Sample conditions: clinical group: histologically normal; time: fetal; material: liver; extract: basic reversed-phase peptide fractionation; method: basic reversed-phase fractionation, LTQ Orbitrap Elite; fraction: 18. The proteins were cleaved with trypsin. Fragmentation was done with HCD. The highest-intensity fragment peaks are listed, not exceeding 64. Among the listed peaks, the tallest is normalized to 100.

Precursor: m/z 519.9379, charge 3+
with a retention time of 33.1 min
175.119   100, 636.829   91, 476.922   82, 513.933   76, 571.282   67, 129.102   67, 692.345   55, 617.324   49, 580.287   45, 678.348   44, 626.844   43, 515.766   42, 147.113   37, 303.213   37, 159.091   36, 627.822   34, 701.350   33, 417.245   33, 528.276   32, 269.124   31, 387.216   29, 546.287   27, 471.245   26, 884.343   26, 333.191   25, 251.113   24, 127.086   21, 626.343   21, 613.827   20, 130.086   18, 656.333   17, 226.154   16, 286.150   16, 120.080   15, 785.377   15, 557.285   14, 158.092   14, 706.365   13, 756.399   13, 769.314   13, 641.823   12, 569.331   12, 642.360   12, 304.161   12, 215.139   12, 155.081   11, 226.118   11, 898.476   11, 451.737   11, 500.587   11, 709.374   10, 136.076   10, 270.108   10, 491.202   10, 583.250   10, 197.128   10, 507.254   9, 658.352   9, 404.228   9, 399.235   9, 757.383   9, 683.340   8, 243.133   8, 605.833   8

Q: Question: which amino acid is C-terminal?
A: That is arginine (R).

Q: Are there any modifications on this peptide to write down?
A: Negative.

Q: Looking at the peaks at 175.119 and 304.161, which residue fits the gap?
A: Difference 129.042, in line with glutamate (E) (residue mass 129.043).

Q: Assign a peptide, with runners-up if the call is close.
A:
1) ERLEQERAELER, confident

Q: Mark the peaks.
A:
y1	175.12
y10(2+)	636.83
y11(3+)	476.92
precursor-H2O(3+)	513.93
b9(2+)	571.28
b11(2+)	692.35
y5	617.32
y9(2+)	580.29
y8(2+)	515.77
b10(2+)	627.82
y3	417.25
b4	528.28
b2-NH3	269.12
y6(2+)	387.22
y4	546.29
b7(2+)	471.25
b5	656.33
b2	286.15
b6	785.38
y1-NH3	158.09
y11-NH3(2+)	706.37
y6-NH3	756.40
y2	304.16
internal-LE-CO	215.14
y7(2+)	451.74
y8-NH3(2+)	507.25
b3	399.24
a6	757.38
b11-H2O(2+)	683.34
internal-LE	243.13